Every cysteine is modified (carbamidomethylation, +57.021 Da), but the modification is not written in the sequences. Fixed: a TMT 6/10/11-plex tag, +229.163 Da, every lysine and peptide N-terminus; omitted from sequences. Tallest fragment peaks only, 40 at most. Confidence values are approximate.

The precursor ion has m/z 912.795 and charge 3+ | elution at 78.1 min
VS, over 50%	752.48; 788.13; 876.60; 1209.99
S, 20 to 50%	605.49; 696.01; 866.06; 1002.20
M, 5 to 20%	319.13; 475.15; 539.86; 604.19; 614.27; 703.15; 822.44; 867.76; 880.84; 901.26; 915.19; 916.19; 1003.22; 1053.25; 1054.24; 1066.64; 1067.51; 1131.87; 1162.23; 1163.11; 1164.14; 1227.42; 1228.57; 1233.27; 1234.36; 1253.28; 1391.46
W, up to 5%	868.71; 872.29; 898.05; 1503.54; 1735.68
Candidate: TPLEGAQTSIYLACSPDVEGVSGR
Reliability: 0.90
PTMs: only the fixed ones | Cleavages seen: 11 of 23 | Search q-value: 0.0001 | From protein: Retinol dehydrogenase 14 (Rdh14, Q9ERI6) | Residues the ladder does not order: T1-I10, P16-D17, G20-V21, G23-R24
Explained peaks:
* 319.13 = y3
* 475.15 = y5
* 604.19 = y6
* 614.27 = b10^2
* 696.01 = b11^2
* 703.15 = y7
* 752.48 = b12^2
* 788.13 = b13^2
* 867.76 = b14^2
* 915.19 = y9
* 1002.20 = y10
* 1003.22 = y10+i
* 1067.51 = b18^2
* 1131.87 = b19^2
* 1162.23 = y11
* 1163.11 = y11+i
* 1209.99 = b21^2
* 1227.42 = b10
* 1228.57 = b10+i
* 1233.27 = y12
* 1253.28 = b22^2
* 1503.54 = b12

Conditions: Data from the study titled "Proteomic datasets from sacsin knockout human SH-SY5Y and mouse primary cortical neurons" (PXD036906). The sample was sourced from Mus musculus. Protease: trypsin. The peptide ions were fragmented by CID. Fragment tolerance: 0.5 m/z.